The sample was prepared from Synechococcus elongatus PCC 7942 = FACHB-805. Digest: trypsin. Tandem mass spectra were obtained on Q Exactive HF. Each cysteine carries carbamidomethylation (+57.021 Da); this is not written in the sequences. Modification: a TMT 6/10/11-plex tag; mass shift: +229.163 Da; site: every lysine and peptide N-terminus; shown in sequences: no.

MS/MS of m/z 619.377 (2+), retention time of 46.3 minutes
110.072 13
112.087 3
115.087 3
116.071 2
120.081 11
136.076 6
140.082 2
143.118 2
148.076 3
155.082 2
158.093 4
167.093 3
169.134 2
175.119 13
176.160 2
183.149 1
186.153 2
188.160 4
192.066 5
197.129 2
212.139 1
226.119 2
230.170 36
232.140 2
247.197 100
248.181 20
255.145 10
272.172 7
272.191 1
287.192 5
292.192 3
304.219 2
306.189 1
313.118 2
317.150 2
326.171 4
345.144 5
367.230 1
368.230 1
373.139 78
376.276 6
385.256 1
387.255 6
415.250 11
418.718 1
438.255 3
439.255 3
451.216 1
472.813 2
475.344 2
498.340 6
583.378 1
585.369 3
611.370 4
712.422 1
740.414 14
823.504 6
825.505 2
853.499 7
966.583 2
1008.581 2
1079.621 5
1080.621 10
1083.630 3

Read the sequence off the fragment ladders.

The 2+ precursor at m/z 619.377 corresponds to a neutral mass of 1236.739 Da.

y ladder, read from the C-terminal end, beginning with water plus a proton (19.018):
y1 175.119: +156.101 = R
y2 272.172: +97.053 = P
y3 385.256: +113.084 = L/I
y4 498.340: +113.084 = L/I
y 823.504: +325.164 = an open gap
How far from the last y ion to MH+? 414.24 = a gap that fits A + N, or G + Q, after taking off the terminal +229.16 (order open)

b-ion series, N-terminus onward, starting at 1.007 (a proton):
b1 287.192: +286.185 = G with the terminal +229.16
b2 415.250: +128.058 = Q
b4 611.370: +196.120 = a gap that fits P + V (order open)
b5 740.414: +129.044 = E
b6 853.499: +113.085 = L/I
b7 966.583: +113.084 = L/I
Delta (MH+ - H2O - last b): 253.15 = a gap that fits P + R (order open)

These steps get as far as GQ<196.120>ELLPR, leaving the gaps open. Read L as L or I.

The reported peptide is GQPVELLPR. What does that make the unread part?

196.120: PV, 196.121 by calculation
Its calculated mass is 1236.739 Da, and the precursor gives 1236.739.

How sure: 99%
Interpreted peaks: 230.170: tag ion, 740.414: b5, 175.119: y1, 415.250: b2, 255.145: y2-NH3, 853.499: b6, 272.172: y2, 498.340: y4, 823.504: y7, 387.255: a2, 287.192: b1, 158.093: y1-NH3, 611.370: b4, 326.171: internal-PVE, 439.255: internal-PVEL, 112.087: Imm-R-NH3, 966.583: b7, 825.505: a6, 712.422: a5, 385.256: y3, 368.230: y3-NH3, 583.378: a4